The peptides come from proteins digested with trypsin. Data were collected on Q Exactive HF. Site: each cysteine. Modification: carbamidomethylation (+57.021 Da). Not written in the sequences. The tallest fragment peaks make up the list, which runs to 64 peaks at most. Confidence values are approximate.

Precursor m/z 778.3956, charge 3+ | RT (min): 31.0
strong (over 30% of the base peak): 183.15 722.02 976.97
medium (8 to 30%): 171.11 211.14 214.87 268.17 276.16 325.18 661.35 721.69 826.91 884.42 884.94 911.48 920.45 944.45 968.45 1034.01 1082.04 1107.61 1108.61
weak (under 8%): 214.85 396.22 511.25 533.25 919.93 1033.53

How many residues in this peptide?
The peptide is 21 residues long.

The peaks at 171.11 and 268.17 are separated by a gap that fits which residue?
With a residue mass of 97.05, proline (P) matches the gap of 97.06.

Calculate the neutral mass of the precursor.
2332.165 Da [(m/z − 1.00728) × 3].

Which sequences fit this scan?
VAPINADSTNNEPVHLKQEEK, near certain

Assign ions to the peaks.
- 171.11: b2
- 183.15: int. PI-CO
- 211.14: int. PI
- 268.17: b3
- 276.16: y2
- 325.18: int. PIN
- 396.22: int. APIN
- 511.25: int. PINAD
- 533.25: y4
- 661.35: y5
- 721.69: y19 3+
- 722.02: y19 3+ M+1
- 826.91: y14 2+
- 884.42: y15 2+
- 919.93: y16 2+
- 968.45: y17-NH3 2+
- 976.97: y17 2+
- 1033.53: y18 2+
- 1082.04: y19 2+
- 1107.61: y9
- 1108.61: y9 M+1